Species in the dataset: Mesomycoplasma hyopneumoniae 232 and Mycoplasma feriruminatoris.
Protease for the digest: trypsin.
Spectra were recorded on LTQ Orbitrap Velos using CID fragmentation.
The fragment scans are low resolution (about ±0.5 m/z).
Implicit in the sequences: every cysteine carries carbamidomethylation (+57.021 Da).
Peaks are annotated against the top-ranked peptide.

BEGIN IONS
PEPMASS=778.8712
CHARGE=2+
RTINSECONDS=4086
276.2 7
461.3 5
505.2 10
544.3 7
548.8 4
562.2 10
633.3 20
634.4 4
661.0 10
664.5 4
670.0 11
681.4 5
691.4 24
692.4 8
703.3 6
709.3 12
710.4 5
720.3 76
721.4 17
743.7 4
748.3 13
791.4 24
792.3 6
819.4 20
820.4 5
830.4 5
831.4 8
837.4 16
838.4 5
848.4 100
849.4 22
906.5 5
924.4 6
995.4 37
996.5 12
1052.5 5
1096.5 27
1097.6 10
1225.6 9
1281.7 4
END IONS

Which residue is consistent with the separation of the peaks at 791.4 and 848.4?
Delta = 57.0; match: glycine (G) (residue mass 57.0).

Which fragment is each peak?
[(276.2, "y(2)"), (505.2, "y(4)"), (633.3, "y(5)"), (720.3, "y(6)"), (791.4, "y(7)"), (848.4, "y(8)"), (995.4, "y(9)"), (1096.5, "y(10)"), (548.8, "y(10)^2+"), (1225.6, "y(11)"), (670.0, "y(12)^2+"), (461.3, "b(4)"), (562.2, "b(5)"), (709.3, "b(6)"), (837.4, "b(8)"), (924.4, "b(9)"), (1052.5, "b(10)"), (1281.7, "b(12)"), (703.3, "y(6)-NH3"), (830.4, "y(8)-H2O"), (831.4, "y(8)-NH3"), (661.0, "y(12)-H2O^2+"), (544.3, "b(5)-H2O"), (691.4, "b(6)-H2O"), (748.3, "b(7)-H2O"), (819.4, "b(8)-H2O"), (906.5, "b(9)-H2O"), (681.4, "a(6)"), (634.4, "y(5) M+1"), (692.4, "b(6)-H2O M+1"), (710.4, "b(6) M+1"), (721.4, "y(6) M+1"), (792.3, "y(7) M+1"), (838.4, "b(8) M+1"), (849.4, "y(8) M+1"), (996.5, "y(9) M+1"), (1097.6, "y(10) M+1")]

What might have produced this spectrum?
AFLETFGASQNDTR 0.99